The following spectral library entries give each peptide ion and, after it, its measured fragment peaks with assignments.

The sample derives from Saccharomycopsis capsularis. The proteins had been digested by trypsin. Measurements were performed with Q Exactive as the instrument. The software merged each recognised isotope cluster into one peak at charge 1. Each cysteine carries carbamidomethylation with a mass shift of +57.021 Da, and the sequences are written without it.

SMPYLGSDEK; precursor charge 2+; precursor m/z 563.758
101.07; I=3
101.11; I=2 (imm. K)
102.05; I=8 (imm. E)
104.05; I=3 (imm. M)
110.07; I=19
116.07; I=4
120.08; I=9
127.09; I=3
129.07; I=3
129.10; I=35 (y1-H2O)
130.05; I=2
130.09; I=15 (y1-NH3)
136.06; I=13
136.07; I=20 (imm. Y)
140.07; I=3
141.10; I=3
143.08; I=100
143.12; I=2 (LG-CO internal)
147.11; I=18 (y1)
155.08; I=4
156.08; I=5
171.08; I=4
171.11; I=4 (LG internal)
173.13; I=11
183.15; I=4
189.09; I=4
191.08; I=61 (a2)
197.13; I=5
199.11; I=2
201.12; I=5
203.10; I=4
211.14; I=2
215.14; I=3
217.08; I=3 (DE-CO internal)
219.08; I=11 (b2)
231.10; I=3
233.13; I=66 (PY-CO internal)
240.13; I=6
244.13; I=3
244.16; I=5
245.07; I=5 (DE internal)
245.13; I=2
249.16; I=5
258.14; I=25 (y2-H2O)
261.12; I=50 (PY internal)
276.15; I=29 (y2)
314.04; I=6
355.16; I=8
358.15; I=2
373.17; I=9 (y3-H2O)
374.21; I=5 (PYL internal)
389.13; I=2 (GSDE internal)
391.18; I=4 (y3)
394.00; I=2
428.03; I=4
478.21; I=2 (y4)
502.20; I=2
517.22; I=3 (y5-H2O)
535.23; I=45 (y5)
633.28; I=11 (PYLGSD internal)
648.31; I=58 (y6)
779.04; I=2
811.37; I=41 (y7)
908.43; I=79 (y8)
Est. probability: 99%

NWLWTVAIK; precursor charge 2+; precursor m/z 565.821
110.07; I=8
119.89; I=4
120.08; I=25
129.10; I=17 (y1-H2O)
130.06; I=46
130.09; I=14 (y1-NH3)
132.08; I=7
136.08; I=9
142.06; I=15
147.11; I=36 (y1)
157.13; I=4
159.09; I=61 (imm. W)
169.08; I=15
170.06; I=4
173.13; I=5 (TV-CO internal)
187.09; I=8
201.12; I=7 (TV internal)
239.08; I=12
256.11; I=23
260.20; I=12 (y2)
272.16; I=4 (TVA internal)
273.13; I=100 (a2)
283.12; I=14 (b2-H2O)
284.10; I=13 (b2-NH3)
285.15; I=5
288.13; I=9 (WT internal)
300.17; I=7 (WL internal)
301.13; I=26 (b2)
331.23; I=12 (y3)
369.19; I=9
414.21; I=15 (b3)
430.24; I=4
430.30; I=7 (y4)
458.24; I=9 (WTVA internal)
460.71; I=4
504.04; I=4
531.35; I=12 (y5)
553.31; I=11
693.96; I=5
717.43; I=46 (y6)
735.19; I=4
777.96; I=4
830.50; I=32 (y7)
Est. probability: 99%